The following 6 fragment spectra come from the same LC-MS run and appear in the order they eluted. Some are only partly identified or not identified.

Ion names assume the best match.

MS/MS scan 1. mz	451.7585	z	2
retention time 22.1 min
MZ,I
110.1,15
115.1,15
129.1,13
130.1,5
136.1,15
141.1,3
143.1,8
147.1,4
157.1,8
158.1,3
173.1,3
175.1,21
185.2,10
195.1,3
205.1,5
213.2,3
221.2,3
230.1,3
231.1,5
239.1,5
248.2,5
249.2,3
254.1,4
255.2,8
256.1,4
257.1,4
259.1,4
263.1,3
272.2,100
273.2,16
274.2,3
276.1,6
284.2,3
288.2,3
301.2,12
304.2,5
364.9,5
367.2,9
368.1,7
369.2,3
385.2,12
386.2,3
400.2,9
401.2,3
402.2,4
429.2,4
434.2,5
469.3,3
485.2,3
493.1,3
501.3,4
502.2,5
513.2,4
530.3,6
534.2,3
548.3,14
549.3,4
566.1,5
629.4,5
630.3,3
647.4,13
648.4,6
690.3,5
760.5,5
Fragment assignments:
147.1  y1
248.2  y2
385.2  y3
548.3  y4
647.4  y5
760.5  y6
143.1  b2
129.1  y1-18
230.1  y2-18
231.1  y2-17
367.2  y3-18
530.3  y4-18
629.4  y5-18
115.1  a2
110.1  imm. H
136.1  imm. Y
386.2  y3+i
549.3  y4+i
648.4  y5+i
Best match: AAIVYHTK
Confidence in the match: highly likely
Precursor error: +0.3 ppm
Cleavages seen: 6 of 7
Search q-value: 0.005
Source protein: FMR1-interacting protein NUFIP2 (Nufip2, Q5F2E7)
Protein's organism: Mus musculus

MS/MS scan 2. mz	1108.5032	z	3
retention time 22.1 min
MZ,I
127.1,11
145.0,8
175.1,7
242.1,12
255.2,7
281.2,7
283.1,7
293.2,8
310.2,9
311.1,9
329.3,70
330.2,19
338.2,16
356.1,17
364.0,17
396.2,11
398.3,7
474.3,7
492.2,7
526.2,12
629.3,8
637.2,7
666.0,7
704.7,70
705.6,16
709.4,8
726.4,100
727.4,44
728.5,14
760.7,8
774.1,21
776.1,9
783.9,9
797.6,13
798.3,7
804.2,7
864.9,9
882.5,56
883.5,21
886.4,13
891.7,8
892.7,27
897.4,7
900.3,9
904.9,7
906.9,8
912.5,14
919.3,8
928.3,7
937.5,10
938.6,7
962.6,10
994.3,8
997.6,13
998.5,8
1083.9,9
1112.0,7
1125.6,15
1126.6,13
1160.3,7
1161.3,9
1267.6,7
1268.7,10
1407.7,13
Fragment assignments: no assignments
Best match: not identified

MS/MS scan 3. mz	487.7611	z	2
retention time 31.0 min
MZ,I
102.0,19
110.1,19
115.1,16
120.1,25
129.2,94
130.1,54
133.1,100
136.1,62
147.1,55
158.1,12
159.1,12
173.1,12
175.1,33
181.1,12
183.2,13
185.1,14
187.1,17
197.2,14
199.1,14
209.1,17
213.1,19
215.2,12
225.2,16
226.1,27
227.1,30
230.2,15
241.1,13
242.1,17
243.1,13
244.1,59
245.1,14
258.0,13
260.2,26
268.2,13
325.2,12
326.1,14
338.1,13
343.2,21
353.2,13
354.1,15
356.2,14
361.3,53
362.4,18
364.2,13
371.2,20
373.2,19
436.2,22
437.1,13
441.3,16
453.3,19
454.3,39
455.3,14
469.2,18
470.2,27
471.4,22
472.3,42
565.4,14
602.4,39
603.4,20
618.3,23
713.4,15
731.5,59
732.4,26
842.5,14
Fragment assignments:
147.1  y1
260.2  y2
361.3  y3
602.4  y5
731.5  y6
244.1  b2
373.2  b3
129.2  y1-18
343.2  y3-18
472.3  y4-17
713.4  y6-18
842.5  y7-17
226.1  b2-18
227.1  b2-17
356.2  b3-17
469.2  b4-17
362.4  y3+i
603.4  y5+i
732.4  y6+i
Best match: DQEIQTLK
Confidence in the match: highly likely
Precursor error: -0.4 ppm
Cleavages seen: 5 of 7
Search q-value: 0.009
Source protein: Isoform 2 of Homer protein homolog 3 (Homer3, Q99JP6-2)
Protein's organism: Mus musculus

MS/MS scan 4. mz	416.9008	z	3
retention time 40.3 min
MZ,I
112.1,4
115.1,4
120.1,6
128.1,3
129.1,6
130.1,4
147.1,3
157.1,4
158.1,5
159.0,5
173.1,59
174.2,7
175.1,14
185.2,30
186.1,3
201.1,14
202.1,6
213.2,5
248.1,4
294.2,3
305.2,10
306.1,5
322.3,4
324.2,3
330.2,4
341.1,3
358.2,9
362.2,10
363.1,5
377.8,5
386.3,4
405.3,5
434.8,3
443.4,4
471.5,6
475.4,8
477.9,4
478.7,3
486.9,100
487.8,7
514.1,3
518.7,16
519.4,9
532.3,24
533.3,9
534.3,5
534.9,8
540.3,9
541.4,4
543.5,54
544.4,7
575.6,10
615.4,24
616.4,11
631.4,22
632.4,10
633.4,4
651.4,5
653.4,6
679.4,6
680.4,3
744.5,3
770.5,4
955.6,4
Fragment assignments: no assignments
Best match: no peptide assigned

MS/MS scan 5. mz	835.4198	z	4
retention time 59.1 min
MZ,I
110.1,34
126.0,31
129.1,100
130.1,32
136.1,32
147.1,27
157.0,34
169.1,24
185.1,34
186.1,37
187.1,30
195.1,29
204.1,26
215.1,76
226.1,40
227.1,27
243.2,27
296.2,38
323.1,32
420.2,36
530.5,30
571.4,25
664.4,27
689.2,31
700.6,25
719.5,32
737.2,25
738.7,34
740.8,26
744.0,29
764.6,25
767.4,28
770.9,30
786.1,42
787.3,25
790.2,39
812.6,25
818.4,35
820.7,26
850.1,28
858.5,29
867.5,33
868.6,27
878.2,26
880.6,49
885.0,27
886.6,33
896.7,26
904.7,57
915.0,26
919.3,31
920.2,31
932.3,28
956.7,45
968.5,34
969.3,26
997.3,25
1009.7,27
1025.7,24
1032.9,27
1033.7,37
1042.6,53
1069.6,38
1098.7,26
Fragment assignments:
147.1  y1
719.5  y7
818.4  y8
904.7  y17(2+)
1098.7  y20(2+)
880.6  y24(3+)
919.3  y25(3+)
956.7  y26(3+)
243.2  b2
700.6  b7
886.6  b9
1032.9  b19(2+)
129.1  y1-18
215.1  a2
858.5  a9
968.5  b18(2+) or y18(2+)
Best match: ELAGTLDGEEKLFQTESSQRETAVLTESAAK
Confidence in the match: highly likely
Precursor error: -0.7 ppm
Cleavages seen: 11 of 30
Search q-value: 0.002
Source protein: Pre-B-cell leukemia transcription factor-interacting protein 1 (Pbxip1, Q3TVI8)
Protein's organism: Mus musculus

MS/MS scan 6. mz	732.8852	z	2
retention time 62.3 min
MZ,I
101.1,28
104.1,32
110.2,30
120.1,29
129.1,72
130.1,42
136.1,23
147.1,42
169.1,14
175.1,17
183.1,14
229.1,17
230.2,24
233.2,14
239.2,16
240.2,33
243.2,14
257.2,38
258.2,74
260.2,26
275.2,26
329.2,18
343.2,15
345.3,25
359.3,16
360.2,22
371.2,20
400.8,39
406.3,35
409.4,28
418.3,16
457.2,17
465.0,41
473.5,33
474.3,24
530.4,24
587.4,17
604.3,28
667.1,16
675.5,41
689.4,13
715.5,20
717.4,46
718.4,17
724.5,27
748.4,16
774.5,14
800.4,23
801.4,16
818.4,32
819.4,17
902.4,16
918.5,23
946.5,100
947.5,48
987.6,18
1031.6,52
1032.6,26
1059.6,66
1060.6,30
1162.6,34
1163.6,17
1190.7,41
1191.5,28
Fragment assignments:
175.1  y1
748.4  y6
457.2  b4
604.3  b5
717.4  b6
1031.6  b9
120.1  imm. F
718.4  b6+i
1032.6  b9+i
Best match: LVEDFLARSC(cam)VR
Confidence in the match: about even
Could also be: KEMKSLEQSGSLK (less likely)

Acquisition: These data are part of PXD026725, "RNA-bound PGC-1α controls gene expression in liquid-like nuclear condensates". Organism: Mus musculus. The study asks how the C-terminal domain of the transcriptional coactivator PGC-1α binds RNA and assembles protein complexes in muscle cells. Recombinant His-tagged PGC-1α CTD was used to pull down interacting proteins from C2C12 myotube nuclear extracts, with or without RNase treatment, against no-bait controls; TMT proteomics was also performed. Cleavage enzyme: trypsin. Fragment masses are of low resolution, good to about 0.5 m/z.